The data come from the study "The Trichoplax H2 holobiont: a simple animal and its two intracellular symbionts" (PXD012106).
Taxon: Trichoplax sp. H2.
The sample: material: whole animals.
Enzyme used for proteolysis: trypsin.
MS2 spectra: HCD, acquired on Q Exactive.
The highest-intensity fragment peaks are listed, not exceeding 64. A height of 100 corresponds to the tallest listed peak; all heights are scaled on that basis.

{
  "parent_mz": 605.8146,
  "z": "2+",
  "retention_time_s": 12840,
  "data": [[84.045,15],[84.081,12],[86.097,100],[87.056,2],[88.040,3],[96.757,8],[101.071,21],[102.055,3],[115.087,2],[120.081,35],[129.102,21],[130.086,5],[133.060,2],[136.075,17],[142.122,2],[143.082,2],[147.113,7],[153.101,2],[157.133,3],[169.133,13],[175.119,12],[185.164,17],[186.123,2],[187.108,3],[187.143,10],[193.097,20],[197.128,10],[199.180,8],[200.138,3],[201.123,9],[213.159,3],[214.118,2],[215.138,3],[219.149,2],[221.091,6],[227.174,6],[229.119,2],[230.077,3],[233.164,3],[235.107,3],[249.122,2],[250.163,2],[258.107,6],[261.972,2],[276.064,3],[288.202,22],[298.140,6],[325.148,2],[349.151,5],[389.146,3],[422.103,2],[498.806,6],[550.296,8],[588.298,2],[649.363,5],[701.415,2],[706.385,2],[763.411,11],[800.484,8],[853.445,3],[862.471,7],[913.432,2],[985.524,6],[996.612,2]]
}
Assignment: GYQVNVFDIR
Probability correct: 99%
Molecular formula: C55H83N15O16
Precursor error: +0.4 ppm
Matched intensity: 58%
Backbone bonds with an ion: 7 of 9
Observed mass: 1209.615 Da
Stretches of unproven order: G1-Y2, F7-D8
Ion assignments: 86.097 (L/I immonium), 120.081 (F immonium), 288.202 (y2), 101.071 (Q immonium), 193.097 (a2), 136.075 (Y immonium), 84.045 (Q-NH3 immonium), 175.119 (y1), 763.411 (y6), 201.123 (int. DI-CO), 550.296 (y4), 862.471 (y7), 221.091 (b2), 349.151 (b3), 649.363 (y5), 88.040 (D immonium), 87.056 (N immonium), 214.118 (int. VN), 229.119 (int. DI), 186.123 (int. VN-CO)